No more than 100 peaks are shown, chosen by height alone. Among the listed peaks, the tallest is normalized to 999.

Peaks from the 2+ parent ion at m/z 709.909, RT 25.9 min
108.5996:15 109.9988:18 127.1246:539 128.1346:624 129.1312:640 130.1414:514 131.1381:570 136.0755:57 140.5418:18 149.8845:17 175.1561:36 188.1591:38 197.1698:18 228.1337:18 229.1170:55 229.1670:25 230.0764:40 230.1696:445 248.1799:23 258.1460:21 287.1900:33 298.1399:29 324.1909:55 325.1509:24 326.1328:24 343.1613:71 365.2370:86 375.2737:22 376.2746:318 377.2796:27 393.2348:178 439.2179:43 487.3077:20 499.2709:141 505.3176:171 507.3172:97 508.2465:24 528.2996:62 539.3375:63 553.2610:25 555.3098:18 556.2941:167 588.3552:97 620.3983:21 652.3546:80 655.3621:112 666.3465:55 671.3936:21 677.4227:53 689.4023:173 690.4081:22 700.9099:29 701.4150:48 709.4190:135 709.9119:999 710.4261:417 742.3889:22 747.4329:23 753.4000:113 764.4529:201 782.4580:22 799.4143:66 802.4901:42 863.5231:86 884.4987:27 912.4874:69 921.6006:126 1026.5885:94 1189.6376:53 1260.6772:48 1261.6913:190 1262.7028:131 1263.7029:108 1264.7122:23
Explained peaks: {"376.2746": "y1", "507.3172": "y2", "620.3983": "y3", "677.4227": "y4", "764.4529": "y5", "863.5231": "y6", "1026.5885": "y7", "393.2348": "b1", "556.2941": "b2", "655.3621": "b3", "742.3889": "b4", "799.4143": "b5", "912.4874": "b6", "747.4329": "y5-NH3", "365.2370": "a1", "528.2996": "a2", "700.9099": "precursor-H2O^2", "709.9119": "precursor^2", "258.1460": "internal SGL", "136.0755": "imm. Y", "230.1696": "whole tag", "127.1246": "reporter", "128.1346": "reporter", "129.1312": "reporter", "130.1414": "reporter", "131.1381": "reporter", "377.2796": "y1 M+1", "701.4150": "precursor-H2O^2 M+1"}
Best candidate: [TMT6plex]-YYVSGLMK[TMT6plex]
Conf.: 0.99
Mods: a TMT 6/10/11-plex tag on the N-terminus and a TMT 6/10/11-plex tag on K8
Calculated monoisotopic mass: 1417.8045 Da
Intensity explained: 68%
Precursor neutral mass: 1417.803 Da
Stretches of unproven order: none

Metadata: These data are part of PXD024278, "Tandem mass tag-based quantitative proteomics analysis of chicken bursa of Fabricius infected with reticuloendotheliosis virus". Taxonomy: Gallus gallus. Conditions of this sample: strain: specific-pathogen-free chicken; material: bursa of Fabricius; fraction: 5. Peptides were produced with trypsin as the protease. Precursors were fragmented using HCD; instrument: Q Exactive Plus.